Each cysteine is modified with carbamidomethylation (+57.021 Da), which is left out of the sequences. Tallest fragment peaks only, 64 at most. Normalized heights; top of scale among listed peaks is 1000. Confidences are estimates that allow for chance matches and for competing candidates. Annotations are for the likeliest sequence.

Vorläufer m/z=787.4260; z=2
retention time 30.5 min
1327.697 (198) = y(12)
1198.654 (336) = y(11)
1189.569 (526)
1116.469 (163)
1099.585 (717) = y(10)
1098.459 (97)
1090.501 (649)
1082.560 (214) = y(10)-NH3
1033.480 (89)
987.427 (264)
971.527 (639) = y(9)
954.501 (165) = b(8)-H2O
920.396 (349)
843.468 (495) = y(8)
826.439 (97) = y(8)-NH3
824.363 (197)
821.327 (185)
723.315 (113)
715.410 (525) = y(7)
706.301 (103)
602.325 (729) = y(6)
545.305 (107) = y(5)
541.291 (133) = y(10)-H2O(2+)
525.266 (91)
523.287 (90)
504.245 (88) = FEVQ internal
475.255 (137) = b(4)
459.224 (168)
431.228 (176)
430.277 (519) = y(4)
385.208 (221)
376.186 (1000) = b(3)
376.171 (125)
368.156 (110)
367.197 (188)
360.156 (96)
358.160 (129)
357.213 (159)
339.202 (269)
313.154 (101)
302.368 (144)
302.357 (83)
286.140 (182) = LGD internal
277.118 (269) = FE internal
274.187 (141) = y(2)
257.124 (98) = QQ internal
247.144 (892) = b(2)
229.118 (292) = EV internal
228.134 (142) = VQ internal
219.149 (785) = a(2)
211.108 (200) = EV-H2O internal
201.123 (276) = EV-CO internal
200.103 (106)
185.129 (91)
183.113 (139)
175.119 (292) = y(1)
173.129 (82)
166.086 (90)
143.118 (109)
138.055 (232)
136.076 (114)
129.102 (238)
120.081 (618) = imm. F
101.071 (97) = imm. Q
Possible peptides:
  VFEVQQQLGDGVVR - 0.90
Mods: none
Chemical formula: C69H112N20O22
Calculated monoisotopic mass: 1572.8260 Da
Share of listed intensity explained: 63%
Cleavages seen: 11 of 13
Protein: ATP synthase subunit beta (atpD, Q5ZRA1)
Specificity: one end was not made by the enzyme
Residues the ladder does not order: V1-F2, G11-V12

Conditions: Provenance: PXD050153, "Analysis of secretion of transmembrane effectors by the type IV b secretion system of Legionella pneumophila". The sample under study is from Legionella pneumophila. Digest: trypsin. Instrument: Q Exactive, HCD.